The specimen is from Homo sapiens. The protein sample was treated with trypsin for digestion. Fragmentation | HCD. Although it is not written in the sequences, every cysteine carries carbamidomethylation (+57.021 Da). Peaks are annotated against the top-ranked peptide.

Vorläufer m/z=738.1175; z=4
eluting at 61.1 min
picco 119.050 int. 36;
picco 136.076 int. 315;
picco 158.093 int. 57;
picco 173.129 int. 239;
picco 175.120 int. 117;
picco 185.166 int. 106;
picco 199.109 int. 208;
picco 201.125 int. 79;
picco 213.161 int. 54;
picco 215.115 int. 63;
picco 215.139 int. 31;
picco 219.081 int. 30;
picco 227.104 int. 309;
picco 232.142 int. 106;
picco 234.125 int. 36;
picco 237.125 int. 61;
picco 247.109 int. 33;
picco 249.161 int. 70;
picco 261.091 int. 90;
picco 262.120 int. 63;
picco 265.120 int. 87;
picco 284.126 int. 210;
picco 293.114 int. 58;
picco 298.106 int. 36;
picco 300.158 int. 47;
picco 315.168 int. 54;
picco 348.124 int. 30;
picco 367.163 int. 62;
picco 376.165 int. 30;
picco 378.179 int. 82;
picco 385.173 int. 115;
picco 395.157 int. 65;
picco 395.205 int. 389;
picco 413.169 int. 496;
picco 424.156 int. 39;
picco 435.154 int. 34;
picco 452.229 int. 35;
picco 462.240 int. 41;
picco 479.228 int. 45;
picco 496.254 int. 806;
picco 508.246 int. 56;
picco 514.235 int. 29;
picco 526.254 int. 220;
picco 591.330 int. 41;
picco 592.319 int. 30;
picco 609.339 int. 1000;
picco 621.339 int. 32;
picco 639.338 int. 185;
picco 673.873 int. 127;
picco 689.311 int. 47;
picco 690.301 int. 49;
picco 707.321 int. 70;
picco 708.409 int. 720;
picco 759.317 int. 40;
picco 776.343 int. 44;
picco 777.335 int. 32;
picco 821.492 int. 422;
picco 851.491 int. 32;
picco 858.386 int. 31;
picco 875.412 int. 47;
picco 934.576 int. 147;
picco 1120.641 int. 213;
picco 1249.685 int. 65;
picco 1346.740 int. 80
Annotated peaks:
y1	175.120
y2	232.142
y3	395.205
y4	496.254
y5	609.339
y6	708.409
y7	821.492
y8	934.576
y10	1120.641
y11	1249.685
y12	1346.740
y12++	673.873
b2	201.125
b3	315.168
b4	462.240
b6	707.321
y1-NH3	158.093
y2-NH3	215.115
y3-NH3	378.179
y4-NH3	479.228
y5-H2O	591.330
b6-H2O	689.311
b6-NH3	690.301
b7-H2O	776.343
b7-NH3	777.335
b8-H2O	875.412
a2	173.129
int LV-CO	185.166
int PE-CO	199.109
int LV	213.161
int IT	215.139
int MS	219.081
int PE	227.104
int NF-CO	234.125
int TY-CO	237.125
int TY-H2O	247.109
int ME	261.091
int NF	262.120
int TY	265.120
int PEG	284.126
int EY	293.114
int GEI	300.158
int SME	348.124
int NFN	376.165
int PEGE	413.169
int MEY	424.156
int SSME	435.154
int PEGEI	526.254
int PEGEIL	639.338
imm. Y	136.076
Proposed sequence: SLNFNMSVSSMEYIPEGEILVITYGR
Assignment confidence: 99%
Modifications: none; Monoisotopic mass: 2948.4300 Da; Error: +3.7 ppm; Intensity explained: 92%; Organism: Homo sapiens